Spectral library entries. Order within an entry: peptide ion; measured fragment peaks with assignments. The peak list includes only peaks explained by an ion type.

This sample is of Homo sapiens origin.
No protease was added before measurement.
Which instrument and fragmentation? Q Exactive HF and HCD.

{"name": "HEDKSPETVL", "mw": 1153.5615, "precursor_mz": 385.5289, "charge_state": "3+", "mzs": [84.045,84.081,86.097,102.056,110.072,132.102,173.129,199.108,201.124,227.103,239.114,249.098,267.109,290.129,310.139,328.152,347.661,382.136,412.184,453.702,462.707,503.235,510.230,597.264], "intensities": [8,9,100,4,22,59,6,7,3,14,5,3,12,3,6,6,4,6,7,23,11,5,5,4], "ion": ["immonium E-H2O","immonium K-NH3","immonium L/I","immonium E","immonium H","y1","internal TV-CO","internal PE-CO","internal TV","internal PE","a2","b2-H2O","b2","b5-H2O++","internal PET-H2O","internal PET","b6++","b3","b7++","b8-H2O++","b8++","b9-H2O++","b4","b5"]}
Confidence: secure, 99%

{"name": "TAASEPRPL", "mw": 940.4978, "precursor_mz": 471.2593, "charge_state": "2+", "mzs": [70.066,74.061,84.046,86.098,102.056,132.103,145.098,155.082,159.078,173.094,226.120,229.156,244.131,254.163,442.198,482.312,611.356,698.388,769.425], "intensities": [17,20,5,30,5,8,100,5,8,79,5,5,12,6,4,56,7,21,39], "ion": ["immonium P","a1","immonium E-H2O","immonium L/I","immonium E","y1","a2","b2-H2O","internal AS","b2","b3-H2O","y2","b3","internal PR","b5-H2O","y4","y5","y6","y7"]}
Confidence: secure, 99%

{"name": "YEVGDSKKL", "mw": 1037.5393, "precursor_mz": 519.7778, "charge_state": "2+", "mzs": [72.081,84.045,84.081,86.097,102.056,132.102,136.076,216.135,257.198,260.197,265.119,293.113,331.162,344.230,359.156,373.725,388.292,392.183,429.241,438.245,475.324,510.771,590.352,647.373,728.428,746.441,857.473,875.484], "intensities": [11,5,10,23,10,11,97,13,5,13,100,82,3,4,7,10,3,3,6,4,12,4,3,30,3,51,4,7], "ion": ["immonium V","immonium E-H2O","immonium K-NH3","immonium L/I","immonium E","y1","immonium Y","internal SK","internal KK","y2","a2","b2","internal DSK","internal SKK","internal VGDS","y7++","y3","b3","y8-H2O++","y8++","y4","precursor-H2O++","y5","y6","y7-H2O","y7","y8-H2O","y8"]}
Confidence: secure, 99%